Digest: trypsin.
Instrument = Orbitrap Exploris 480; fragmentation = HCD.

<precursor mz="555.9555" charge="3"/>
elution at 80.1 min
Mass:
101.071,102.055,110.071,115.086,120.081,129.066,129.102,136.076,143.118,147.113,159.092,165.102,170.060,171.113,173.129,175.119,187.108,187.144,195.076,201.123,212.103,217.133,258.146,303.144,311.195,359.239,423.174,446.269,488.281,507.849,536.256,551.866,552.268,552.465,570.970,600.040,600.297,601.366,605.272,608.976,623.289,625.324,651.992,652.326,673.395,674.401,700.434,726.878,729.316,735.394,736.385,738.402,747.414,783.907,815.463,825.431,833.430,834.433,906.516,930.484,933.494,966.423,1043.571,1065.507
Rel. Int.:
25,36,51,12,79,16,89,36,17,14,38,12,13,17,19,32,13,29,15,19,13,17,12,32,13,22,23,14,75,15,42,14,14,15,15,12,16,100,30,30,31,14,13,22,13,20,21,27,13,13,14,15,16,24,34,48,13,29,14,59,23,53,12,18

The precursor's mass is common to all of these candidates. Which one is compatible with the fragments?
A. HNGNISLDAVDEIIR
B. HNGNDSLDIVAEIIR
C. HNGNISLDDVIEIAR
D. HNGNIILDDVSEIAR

HNGNISLDDVIEIAR, listed as C. b and y ion matches: 8 for A, 6 for B, 12 for C and 5 for D.

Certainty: 0.99
Peak labels:
ion	m/z
immonium E	102.055
immonium H	110.071
y1	175.119
b6-H2O++	303.144
y3	359.239
b4	423.174
y4	488.281
b5	536.256
y5	601.366
b6-H2O	605.272
b6	623.289
y6	700.434
y7	815.463
precursor++	833.430
y8	930.484
b9	966.423
y9	1043.571